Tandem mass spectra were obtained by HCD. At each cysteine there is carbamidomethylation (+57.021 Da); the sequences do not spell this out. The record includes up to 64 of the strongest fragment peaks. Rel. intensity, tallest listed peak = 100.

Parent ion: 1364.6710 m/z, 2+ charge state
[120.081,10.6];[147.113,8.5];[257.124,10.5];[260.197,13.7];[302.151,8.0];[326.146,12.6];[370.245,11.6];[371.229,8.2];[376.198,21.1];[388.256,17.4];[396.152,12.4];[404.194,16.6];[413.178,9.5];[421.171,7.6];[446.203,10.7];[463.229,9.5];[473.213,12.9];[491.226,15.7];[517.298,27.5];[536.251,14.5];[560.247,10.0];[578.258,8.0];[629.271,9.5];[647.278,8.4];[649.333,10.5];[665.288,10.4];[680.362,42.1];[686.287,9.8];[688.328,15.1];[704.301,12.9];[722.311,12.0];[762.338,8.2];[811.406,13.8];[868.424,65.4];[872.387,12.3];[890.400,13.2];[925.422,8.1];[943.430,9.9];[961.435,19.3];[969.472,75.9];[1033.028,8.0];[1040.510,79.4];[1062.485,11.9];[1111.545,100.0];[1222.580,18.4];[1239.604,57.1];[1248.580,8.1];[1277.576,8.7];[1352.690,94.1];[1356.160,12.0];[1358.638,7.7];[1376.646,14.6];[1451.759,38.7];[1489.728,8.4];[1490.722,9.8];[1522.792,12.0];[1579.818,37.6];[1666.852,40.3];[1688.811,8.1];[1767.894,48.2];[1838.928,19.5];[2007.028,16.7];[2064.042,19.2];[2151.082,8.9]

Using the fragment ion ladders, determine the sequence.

With m/z 1364.6710 and charge 2+, the precursor has a neutral mass of 2727.327 Da.

y series, C-terminal end first, starting from the mass of water plus a proton (19.018):
y1 147.113: +128.095 = K
y2 260.197: +113.084 = L/I
y3 388.256: +128.059 = Q
y4 517.298: +129.042 = E
y5 680.362: +163.064 = Y
y6 811.406: +131.044 = M
y7 868.424: +57.018 = G
y8 969.472: +101.048 = T
y9 1040.510: +71.038 = A
y10 1111.545: +71.035 = A
y11 1239.604: +128.059 = Q
y12 1352.690: +113.086 = L/I
y13 1451.759: +99.069 = V
y14 1522.792: +71.033 = A
y15 1579.818: +57.026 = G
y16 1666.852: +87.034 = S
y17 1767.894: +101.042 = T
y18 1838.928: +71.034 = A
y20 2007.028: +168.100 = tentatively A + P, order unknown
y21 2064.042: +57.014 = G
y22 2151.082: +87.040 = S
The last y ion falls 577.25 short of MH+, which corresponds to residues left unassigned

Series: b; read from: N-terminus; start: a proton (1.007):
b ion 257.124: +256.117 = perhaps Q + Q
b ion 404.194: +147.070 = F
b ion 491.226: +87.032 = S
b ion 578.258: +87.032 = S
b ion 665.288: +87.030 = S
b ion 722.311: +57.023 = G
b ion 890.400: +168.089 = tentatively A + P, order unknown
b ion 961.435: +71.035 = A
b ion 1062.485: +101.050 = T
b ion 1277.576: +215.091 = tentatively N + T, or Q + S, order unknown
b ion 1376.646: +99.070 = V
b ion 1489.728: +113.082 = L/I
b ion 1688.811: +199.083 = tentatively A + Q, order unknown

So far the sequence reads [256.117 Da]FSSSG[168.089 Da]ATSGAVLQAATGMYEQLK, with masses in place of the unread parts. Leu and Ile weigh the same, so both are written L.

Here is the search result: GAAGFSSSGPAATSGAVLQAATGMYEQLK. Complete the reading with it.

Gap 256.117 -> GAAG (256.117)
Gap 168.089 -> PA (168.090)
Calculated mass 2727.317 Da; observed 2727.327 Da.

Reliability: confident
Fragment assignments:
  147.113 y1
  260.197 y2
  388.256 y3
  517.298 y4
  680.362 y5
  811.406 y6
  868.424 y7
  969.472 y8
  1040.510 y9
  1111.545 y10
  1239.604 y11
  1352.690 y12
  1451.759 y13
  1522.792 y14
  1579.818 y15
  1666.852 y16
  1767.894 y17
  1838.928 y18
  2007.028 y20
  2064.042 y21
  2151.082 y22
  257.124 b4
  404.194 b5
  491.226 b6
  578.258 b7
  665.288 b8
  722.311 b9
  890.400 b11
  961.435 b12
  1062.485 b13
  1277.576 b16
  1376.646 b17
  1489.728 b18
  1688.811 b20
  370.245 y3-H2O
  371.229 y3-NH3
  1222.580 y11-NH3
  473.213 b6-H2O
  560.247 b7-H2O
  647.278 b8-H2O
  704.301 b9-H2O
  872.387 b11-H2O
  943.430 b12-H2O
  1358.638 b17-H2O
  376.198 a5
  463.229 a6
  1356.160 p-NH3++
  421.171 YEQ internal
  120.081 immonium F
  1490.722 b18 13C